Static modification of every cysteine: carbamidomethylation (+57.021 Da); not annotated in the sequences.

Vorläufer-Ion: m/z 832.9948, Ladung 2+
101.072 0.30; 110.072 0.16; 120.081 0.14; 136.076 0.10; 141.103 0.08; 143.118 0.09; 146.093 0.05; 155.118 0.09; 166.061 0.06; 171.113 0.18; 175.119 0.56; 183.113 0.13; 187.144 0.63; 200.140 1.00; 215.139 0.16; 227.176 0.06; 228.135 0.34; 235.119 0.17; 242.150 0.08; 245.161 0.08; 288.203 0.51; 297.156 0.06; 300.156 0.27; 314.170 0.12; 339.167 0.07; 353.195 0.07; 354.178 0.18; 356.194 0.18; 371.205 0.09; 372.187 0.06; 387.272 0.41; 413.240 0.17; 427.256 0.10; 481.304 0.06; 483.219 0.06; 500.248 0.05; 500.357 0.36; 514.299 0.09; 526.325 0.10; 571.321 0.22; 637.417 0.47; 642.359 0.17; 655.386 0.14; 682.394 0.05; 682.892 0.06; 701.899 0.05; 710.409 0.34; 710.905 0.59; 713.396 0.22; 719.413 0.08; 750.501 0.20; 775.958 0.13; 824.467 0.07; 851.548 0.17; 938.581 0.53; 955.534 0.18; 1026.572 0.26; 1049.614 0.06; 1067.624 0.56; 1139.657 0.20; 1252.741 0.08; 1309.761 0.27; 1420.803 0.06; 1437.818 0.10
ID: VAELLLAK[+114.0429]AAGPELR [0.90]
PTMs: a diglycine remnant of ubiquitin on K8 | Formula: C74H129N21O22 | Calculated monoisotopic mass: 1663.9621 Da | Precursor mass error: +7.8 ppm | Intensity explained: 28% | Backbone bonds with an ion: 12 of 14 | Neutral mass: 1663.975 Da | Stretches of unproven order: V1-A2, P12-E13
What each peak is:
| m/z | ion |
|---|---|
| 175.119 | y1 |
| 288.203 | y2 |
| 514.299 | y4 |
| 571.321 | y5 |
| 642.359 | y6 |
| 713.396 | y7 |
| 955.534 | y8 |
| 1026.572 | y9 |
| 1139.657 | y10 |
| 1252.741 | y11 |
| 171.113 | b2 |
| 300.156 | b3 |
| 413.240 | b4 |
| 526.325 | b5 |
| 143.118 | a2 |
| 297.156 | int(AAGP) |
| 314.170 | int(AEL) |
| 427.256 | int(AELL) |

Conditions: This sample is of Homo sapiens origin. Digestion was done with trypsin. Run on Q Exactive, fragmented with HCD.